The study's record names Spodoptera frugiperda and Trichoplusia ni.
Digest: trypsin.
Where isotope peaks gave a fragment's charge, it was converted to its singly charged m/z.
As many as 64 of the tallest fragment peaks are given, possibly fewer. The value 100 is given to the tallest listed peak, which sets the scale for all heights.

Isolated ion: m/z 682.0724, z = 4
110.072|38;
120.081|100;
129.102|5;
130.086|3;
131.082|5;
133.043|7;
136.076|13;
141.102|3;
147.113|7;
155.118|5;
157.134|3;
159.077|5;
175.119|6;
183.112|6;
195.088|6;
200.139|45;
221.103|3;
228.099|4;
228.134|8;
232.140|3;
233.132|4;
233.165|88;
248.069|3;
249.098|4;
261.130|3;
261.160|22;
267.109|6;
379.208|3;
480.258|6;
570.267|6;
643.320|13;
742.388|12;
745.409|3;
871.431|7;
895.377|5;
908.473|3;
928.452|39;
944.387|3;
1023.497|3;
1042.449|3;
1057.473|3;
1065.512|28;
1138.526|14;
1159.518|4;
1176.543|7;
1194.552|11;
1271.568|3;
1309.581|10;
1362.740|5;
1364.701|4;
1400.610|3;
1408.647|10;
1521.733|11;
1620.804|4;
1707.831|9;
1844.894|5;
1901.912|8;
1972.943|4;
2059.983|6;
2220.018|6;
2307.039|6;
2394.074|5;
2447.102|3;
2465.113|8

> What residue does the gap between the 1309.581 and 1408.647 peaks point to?
Observed difference: 99.066. Matching residue: valine (V). Residue mass: 99.068.

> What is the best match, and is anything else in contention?
- FIASSC(+57.02)SAGHSVLVDEHGEVYTFGR, 99%

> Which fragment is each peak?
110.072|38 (H immonium);
120.081|100 (F immonium);
129.102|5 (unknown);
130.086|3 (unknown);
131.082|5 (int(AS-28));
133.043|7 (C(cam) immonium);
136.076|13 (Y immonium);
141.102|3 (unknown);
147.113|7 (unknown);
155.118|5 (unknown);
157.134|3 (unknown);
159.077|5 (int(AS));
175.119|6 (y1);
183.112|6 (unknown);
195.088|6 (int(GH));
200.139|45 (unknown);
221.103|3 (unknown);
228.099|4 (unknown);
228.134|8 (unknown);
232.140|3 (y2);
233.132|4 (unknown);
233.165|88 (a2);
248.069|3 (int(SC(+57.02)));
249.098|4 (int(EH-18));
261.130|3 (unknown);
261.160|22 (b2);
267.109|6 (int(EH));
379.208|3 (y3);
480.258|6 (y4);
570.267|6 (unknown);
643.320|13 (y5);
742.388|12 (y6);
745.409|3 (unknown);
871.431|7 (y7);
895.377|5 (unknown);
908.473|3 (unknown);
928.452|39 (y8);
944.387|3 (unknown);
1023.497|3 (unknown);
1042.449|3 (unknown);
1057.473|3 (unknown);
1065.512|28 (y9);
1138.526|14 (unknown);
1159.518|4 (unknown);
1176.543|7 (y10-18);
1194.552|11 (y10);
1271.568|3 (unknown);
1309.581|10 (y11);
1362.740|5 (unknown);
1364.701|4 (unknown);
1400.610|3 (unknown);
1408.647|10 (y12);
1521.733|11 (y13);
1620.804|4 (y14);
1707.831|9 (y15);
1844.894|5 (y16);
1901.912|8 (y17);
1972.943|4 (y18);
2059.983|6 (y19);
2220.018|6 (y20);
2307.039|6 (y21);
2394.074|5 (y22);
2447.102|3 (y23-18);
2465.113|8 (y23)

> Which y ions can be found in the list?
y1, y2, y3, y4, y5, y6, y7, y8, y9, y10, y11, y12, y13, y14, y15, y16, y17, y18, y19, y20, y21, y22 and y23.